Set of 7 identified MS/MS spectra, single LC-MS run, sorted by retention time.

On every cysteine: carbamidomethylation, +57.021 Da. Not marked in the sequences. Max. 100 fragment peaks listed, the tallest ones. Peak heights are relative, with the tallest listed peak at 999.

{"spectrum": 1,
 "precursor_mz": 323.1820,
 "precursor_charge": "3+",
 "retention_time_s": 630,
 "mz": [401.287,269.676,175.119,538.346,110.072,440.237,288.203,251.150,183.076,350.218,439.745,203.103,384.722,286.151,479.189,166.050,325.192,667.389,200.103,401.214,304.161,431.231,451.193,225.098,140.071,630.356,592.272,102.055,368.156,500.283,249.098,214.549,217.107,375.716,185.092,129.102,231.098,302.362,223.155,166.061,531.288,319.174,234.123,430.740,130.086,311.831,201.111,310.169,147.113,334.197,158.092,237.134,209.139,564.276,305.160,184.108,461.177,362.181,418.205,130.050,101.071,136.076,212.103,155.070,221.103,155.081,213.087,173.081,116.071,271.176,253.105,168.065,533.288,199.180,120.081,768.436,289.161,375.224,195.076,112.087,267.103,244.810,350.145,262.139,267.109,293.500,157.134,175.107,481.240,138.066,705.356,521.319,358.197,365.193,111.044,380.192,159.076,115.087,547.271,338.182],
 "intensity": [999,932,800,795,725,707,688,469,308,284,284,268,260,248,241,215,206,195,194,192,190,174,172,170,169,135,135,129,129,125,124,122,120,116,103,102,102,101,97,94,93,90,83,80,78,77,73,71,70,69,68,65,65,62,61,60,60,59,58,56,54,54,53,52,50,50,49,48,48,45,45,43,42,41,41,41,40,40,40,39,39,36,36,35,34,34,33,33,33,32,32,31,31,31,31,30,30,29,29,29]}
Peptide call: AQTEHLIR, 0.99
Monoisotopic mass: 966.5247 Da; Error: -0.5 ppm
Fragment annotation:
101.071: Imm-Q
102.055: Imm-E
110.072: Imm-H
112.087: Imm-R-NH3
158.092: y_1-NH3
175.119: y_1
183.076: b_2-NH3
200.103: b_2
203.103: internal TE-CO
213.087: internal TE-H2O
223.155: internal HL-CO
231.098: internal TE
249.098: internal EH-H2O
251.150: internal HL
267.109: internal EH
269.676: y_4++
271.176: y_2-NH3
288.203: y_2
325.192: y_5-H2O++
334.197: y_5++
350.145: internal TEH-H2O
362.181: internal EHL-H2O
368.156: internal TEH
375.716: y_6-H2O++
380.192: internal EHL
384.722: y_6++
401.287: y_3
439.745: y_7-H2O++
440.237: y_7-NH3++
481.240: internal TEHL
521.319: y_4-NH3
538.346: y_4
667.389: y_5
768.436: y_6

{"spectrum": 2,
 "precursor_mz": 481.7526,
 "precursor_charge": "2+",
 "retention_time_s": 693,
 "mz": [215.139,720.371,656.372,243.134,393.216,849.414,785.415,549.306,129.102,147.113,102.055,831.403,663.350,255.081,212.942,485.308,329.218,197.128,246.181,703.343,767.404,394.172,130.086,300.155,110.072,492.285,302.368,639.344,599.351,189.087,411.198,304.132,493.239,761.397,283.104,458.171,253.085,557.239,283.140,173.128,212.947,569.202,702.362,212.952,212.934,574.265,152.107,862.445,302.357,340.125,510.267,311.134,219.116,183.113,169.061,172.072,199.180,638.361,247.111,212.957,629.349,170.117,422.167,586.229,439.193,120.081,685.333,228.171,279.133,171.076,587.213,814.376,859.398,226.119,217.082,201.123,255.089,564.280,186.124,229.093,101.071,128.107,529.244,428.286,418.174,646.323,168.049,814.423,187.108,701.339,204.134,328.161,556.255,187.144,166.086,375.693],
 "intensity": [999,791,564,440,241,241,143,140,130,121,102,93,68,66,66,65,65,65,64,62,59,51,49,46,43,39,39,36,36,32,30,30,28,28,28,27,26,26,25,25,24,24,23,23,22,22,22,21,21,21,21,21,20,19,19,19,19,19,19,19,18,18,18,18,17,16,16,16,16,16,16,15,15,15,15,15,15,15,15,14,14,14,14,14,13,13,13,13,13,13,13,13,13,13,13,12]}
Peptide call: LEGNGVM[Oxidation]VK, 0.99
Monoisotopic mass: 961.4903 Da; Error: +0.4 ppm
Fragment annotation:
102.055: Imm-E
129.102: y_1-H2O
130.086: y_1-NH3
147.113: y_1
172.072: internal GN
215.139: a_2
219.116: internal VM[Oxidation]-CO
228.171: y_2-H2O
229.093: internal GNG
243.134: b_2
246.181: y_2
247.111: internal VM[Oxidation]
300.155: b_3
304.132: internal GVM[Oxidation]
328.161: internal GNGV
329.218: y_3-CH4SO
393.216: y_3
418.174: internal NGVM[Oxidation]
428.286: y_4-CH4SO
485.308: y_5-CH4SO
492.285: y_4
549.306: y_5
599.351: y_6-CH4SO
646.323: y_6-NH3
656.372: y_7-CH4SO
663.350: y_6
703.343: y_7-NH3
720.371: y_7
785.415: y_8-CH4SO
831.403: y_8-H2O
849.414: y_8

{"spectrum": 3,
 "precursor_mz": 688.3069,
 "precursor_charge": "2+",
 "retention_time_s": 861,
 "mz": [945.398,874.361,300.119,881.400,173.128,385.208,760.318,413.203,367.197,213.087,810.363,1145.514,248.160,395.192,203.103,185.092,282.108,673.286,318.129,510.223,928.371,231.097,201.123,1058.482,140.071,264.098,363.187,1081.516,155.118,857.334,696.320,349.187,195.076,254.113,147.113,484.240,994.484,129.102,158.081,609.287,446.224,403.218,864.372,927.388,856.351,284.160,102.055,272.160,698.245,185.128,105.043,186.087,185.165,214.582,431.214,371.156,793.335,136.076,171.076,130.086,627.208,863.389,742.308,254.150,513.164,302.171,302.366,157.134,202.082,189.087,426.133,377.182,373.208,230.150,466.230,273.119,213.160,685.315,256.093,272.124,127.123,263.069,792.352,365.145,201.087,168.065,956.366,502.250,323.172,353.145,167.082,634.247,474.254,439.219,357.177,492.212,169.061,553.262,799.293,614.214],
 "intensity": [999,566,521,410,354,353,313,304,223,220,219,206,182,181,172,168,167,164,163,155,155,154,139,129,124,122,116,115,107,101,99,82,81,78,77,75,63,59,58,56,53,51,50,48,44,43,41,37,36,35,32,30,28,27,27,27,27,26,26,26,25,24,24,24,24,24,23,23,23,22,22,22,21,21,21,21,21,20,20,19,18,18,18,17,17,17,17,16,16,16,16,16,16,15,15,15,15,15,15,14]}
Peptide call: ETSIANSYM[Oxidation]DTK, 0.99
Monoisotopic mass: 1374.5973 Da; Error: +1.4 ppm
Fragment annotation:
102.055: a_1
129.102: y_1-H2O
130.086: y_1-NH3
136.076: Imm-Y
147.113: y_1
157.134: internal IA-CO
171.076: internal TS-H2O
173.128: internal SI-CO
185.128: internal IA
186.087: internal AN
189.087: internal TS
201.123: internal SI
202.082: internal NS
203.103: a_2
213.087: b_2-H2O
230.150: y_2-H2O
231.097: b_2
248.160: y_2
254.150: internal SIA-H2O
263.069: internal M[Oxidation]D
272.160: internal SIA
273.119: internal ANS
284.160: internal TSI-H2O
300.119: b_3-H2O
302.171: internal TSI
318.129: b_3
363.187: y_3
365.145: internal NSY
373.208: internal TSIA
403.218: a_4
413.203: b_4-H2O
426.133: internal YM[Oxidation]D
431.214: b_4
446.224: y_4-CH4SO
474.254: a_5
484.240: b_5-H2O
492.212: y_4-H2O
502.250: b_5
510.223: y_4
513.164: internal SYM[Oxidation]D
609.287: y_5-CH4SO
673.286: y_5
685.315: b_7-H2O
696.320: y_6-CH4SO
742.308: y_6-H2O
760.318: y_6
810.363: y_7-CH4SO
856.351: y_7-H2O
857.334: y_7-NH3
874.361: y_7
881.400: y_8-CH4SO
927.388: y_8-H2O
928.371: y_8-NH3
945.398: y_8
994.484: y_9-CH4SO
1058.482: y_9
1081.516: y_10-CH4SO
1145.514: y_10

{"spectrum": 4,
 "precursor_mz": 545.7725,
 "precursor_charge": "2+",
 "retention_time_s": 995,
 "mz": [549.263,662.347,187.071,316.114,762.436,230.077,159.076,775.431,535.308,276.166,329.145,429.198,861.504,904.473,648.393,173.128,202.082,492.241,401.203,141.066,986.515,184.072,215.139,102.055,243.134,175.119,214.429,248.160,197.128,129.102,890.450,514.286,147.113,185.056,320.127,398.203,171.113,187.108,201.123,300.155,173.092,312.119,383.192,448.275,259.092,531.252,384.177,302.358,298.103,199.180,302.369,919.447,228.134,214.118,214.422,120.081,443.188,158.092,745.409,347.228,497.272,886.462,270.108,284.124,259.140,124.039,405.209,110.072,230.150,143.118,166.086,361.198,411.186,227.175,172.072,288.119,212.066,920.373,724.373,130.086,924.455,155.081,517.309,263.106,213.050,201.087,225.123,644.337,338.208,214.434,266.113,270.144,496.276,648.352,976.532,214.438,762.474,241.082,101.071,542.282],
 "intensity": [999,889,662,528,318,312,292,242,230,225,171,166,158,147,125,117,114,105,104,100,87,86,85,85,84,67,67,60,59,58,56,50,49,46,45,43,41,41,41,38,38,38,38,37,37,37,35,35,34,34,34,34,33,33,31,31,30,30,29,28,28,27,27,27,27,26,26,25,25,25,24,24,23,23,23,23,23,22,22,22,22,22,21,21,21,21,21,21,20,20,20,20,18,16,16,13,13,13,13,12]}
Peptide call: GEEILGSETR, 0.99
Monoisotopic mass: 1089.5302 Da; Error: +0.2 ppm
Fragment annotation:
102.055: Imm-E
143.118: internal LG-CO
158.092: y_1-NH3
159.076: a_2
171.113: internal LG
175.119: y_1
187.071: b_2
199.180: internal IL-CO
215.139: internal EI-CO
225.123: internal EI-H2O
227.175: internal IL
241.082: internal EE-H2O
243.134: internal EI
259.092: internal EE
259.140: y_2-NH3
276.166: y_2
288.119: a_3
298.103: b_3-H2O
316.114: b_3
401.203: a_4
405.209: y_3
411.186: b_4-H2O
429.198: b_4
492.241: y_4
514.286: a_5
531.252: y_5-H2O
542.282: b_5
549.263: y_5
644.337: y_6-H2O
662.347: y_6
775.431: y_7
886.462: y_8-H2O
904.473: y_8

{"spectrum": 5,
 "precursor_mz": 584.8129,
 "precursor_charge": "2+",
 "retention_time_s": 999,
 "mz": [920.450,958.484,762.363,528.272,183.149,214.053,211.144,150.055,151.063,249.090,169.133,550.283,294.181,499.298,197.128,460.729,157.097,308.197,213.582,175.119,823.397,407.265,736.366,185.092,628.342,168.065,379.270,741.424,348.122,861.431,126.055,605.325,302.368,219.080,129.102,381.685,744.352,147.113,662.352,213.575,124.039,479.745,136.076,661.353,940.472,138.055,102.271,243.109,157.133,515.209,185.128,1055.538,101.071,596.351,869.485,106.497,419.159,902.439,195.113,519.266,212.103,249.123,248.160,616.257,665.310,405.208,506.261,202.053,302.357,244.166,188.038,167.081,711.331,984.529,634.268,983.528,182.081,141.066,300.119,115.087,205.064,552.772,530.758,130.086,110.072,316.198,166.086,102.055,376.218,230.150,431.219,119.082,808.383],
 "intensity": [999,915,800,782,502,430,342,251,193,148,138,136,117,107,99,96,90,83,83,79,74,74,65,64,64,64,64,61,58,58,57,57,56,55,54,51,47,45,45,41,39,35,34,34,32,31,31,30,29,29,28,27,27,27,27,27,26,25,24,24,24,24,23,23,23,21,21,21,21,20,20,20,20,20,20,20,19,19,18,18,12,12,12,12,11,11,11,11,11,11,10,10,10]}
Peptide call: LPPVPDSSQTK, 0.99
Monoisotopic mass: 1167.6136 Da; Error: -2.0 ppm
Fragment annotation:
101.071: Imm-Q
129.102: y_1-H2O
130.086: y_1-NH3
147.113: y_1
169.133: internal PV-CO
183.149: a_2
195.113: internal PP
197.128: internal PV
211.144: b_2
230.150: y_2-H2O
248.160: y_2
294.181: internal PPV
300.119: internal PDS
308.197: b_3
376.218: y_3
379.270: a_4
381.685: y_7++
407.265: b_4
431.219: y_8++
479.745: y_9++
506.261: internal PPVPD
515.209: internal PDSSQ
519.266: y_10-H2O++
528.272: y_10++
550.283: y_5
616.257: internal PDSSQT
665.310: y_6
744.352: y_7-H2O
762.363: y_7
861.431: y_8
940.472: y_9-H2O
958.484: y_9
1055.538: y_10

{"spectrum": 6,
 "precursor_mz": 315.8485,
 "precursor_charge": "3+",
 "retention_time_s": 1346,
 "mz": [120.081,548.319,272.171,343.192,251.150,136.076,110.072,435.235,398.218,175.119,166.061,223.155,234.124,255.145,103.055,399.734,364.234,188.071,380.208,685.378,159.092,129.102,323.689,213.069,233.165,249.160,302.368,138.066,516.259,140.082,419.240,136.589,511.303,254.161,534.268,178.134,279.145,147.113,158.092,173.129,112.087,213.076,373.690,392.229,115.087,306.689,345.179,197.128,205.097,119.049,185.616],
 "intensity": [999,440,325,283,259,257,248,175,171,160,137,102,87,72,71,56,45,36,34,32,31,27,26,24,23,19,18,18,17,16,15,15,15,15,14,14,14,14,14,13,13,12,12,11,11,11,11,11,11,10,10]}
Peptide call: FIHLYPR, 0.99
Monoisotopic mass: 944.5232 Da; Error: +0.5 ppm
Fragment annotation:
110.072: Imm-H
112.087: Imm-R-NH3
120.081: Imm-F
136.076: Imm-Y
136.589: y_2++
158.092: y_1-NH3
175.119: y_1
223.155: internal IH-CO
233.165: a_2
251.150: internal IH
254.161: y_2-H2O
255.145: y_2-NH3
272.171: y_2
343.192: y_5++
364.234: internal IHL
380.208: b_3-H2O
398.218: b_3
399.734: y_6++
435.235: y_3
511.303: b_4
548.319: y_4
685.378: y_5

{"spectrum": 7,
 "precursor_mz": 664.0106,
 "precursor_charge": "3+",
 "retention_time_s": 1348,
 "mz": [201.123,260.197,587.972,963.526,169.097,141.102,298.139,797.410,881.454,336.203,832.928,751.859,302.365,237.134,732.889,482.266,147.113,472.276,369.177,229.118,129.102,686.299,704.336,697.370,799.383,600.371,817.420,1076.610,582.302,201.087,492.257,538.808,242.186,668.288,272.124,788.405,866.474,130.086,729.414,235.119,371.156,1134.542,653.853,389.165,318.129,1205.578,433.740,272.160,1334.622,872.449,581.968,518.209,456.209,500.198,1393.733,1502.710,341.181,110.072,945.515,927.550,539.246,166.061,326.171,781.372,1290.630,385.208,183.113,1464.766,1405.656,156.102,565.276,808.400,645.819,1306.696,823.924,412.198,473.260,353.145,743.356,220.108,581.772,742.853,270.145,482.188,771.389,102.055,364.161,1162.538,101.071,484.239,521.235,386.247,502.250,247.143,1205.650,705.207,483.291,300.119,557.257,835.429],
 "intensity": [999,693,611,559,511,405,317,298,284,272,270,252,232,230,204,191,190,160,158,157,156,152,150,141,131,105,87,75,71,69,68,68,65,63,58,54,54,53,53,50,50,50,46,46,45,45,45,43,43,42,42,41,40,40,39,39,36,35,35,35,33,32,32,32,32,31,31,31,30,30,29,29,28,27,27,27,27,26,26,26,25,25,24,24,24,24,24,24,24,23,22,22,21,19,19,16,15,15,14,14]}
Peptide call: DIPAEASTEIPHEKPDIK, 0.99
Monoisotopic mass: 1989.0055 Da; Error: +2.3 ppm
Fragment annotation:
102.055: Imm-E
110.072: Imm-H
129.102: y_1-H2O
130.086: y_1-NH3
141.102: internal PA-CO
147.113: y_1
169.097: internal PA
201.087: internal AE
201.123: a_2
229.118: b_2
235.119: internal PH
242.186: y_2-H2O
260.197: y_2
272.124: internal AEA
298.139: internal PAE
300.119: internal STE-H2O
318.129: internal STE
326.171: b_3
341.181: internal KPD
364.161: internal PHE
369.177: internal PAEA
389.165: internal EAST
433.740: y_7++
456.209: internal PAEAS
472.276: y_4
473.260: y_8-H2O++
482.266: y_8++
492.257: internal PHEK
538.808: y_9++
557.257: internal PAEAST
587.972: y_16+++
600.371: y_5
653.853: y_11++
697.370: y_12++
704.336: internal PHEKPD
729.414: y_6
732.889: y_13++
788.405: y_14-H2O++
797.410: y_14++
808.400: b_15++
823.924: y_15-H2O++
832.928: y_15++
866.474: y_7
872.449: y_16-H2O++
881.454: y_16++
945.515: y_8-H2O
963.526: y_8
1076.610: y_9
1205.650: y_10
1306.696: y_11
1393.733: y_12
1464.766: y_13

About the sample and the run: The sample is from Legionella pneumophila. The study asks how transmembrane-domain effectors of Legionella pneumophila are secreted by the type IVb (Dot/Icm) secretion system. Bacterial crude membranes were separated on a sucrose density gradient into 12 fractions, and fractions were analysed by in-gel digestion and LC-MS/MS to profile effector localisation. Some inner membrane samples were urea-extracted before analysis. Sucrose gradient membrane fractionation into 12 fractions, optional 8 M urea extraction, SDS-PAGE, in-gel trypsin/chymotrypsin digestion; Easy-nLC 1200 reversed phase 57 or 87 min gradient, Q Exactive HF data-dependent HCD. Cleaved with trypsin. The fragments were produced by HCD.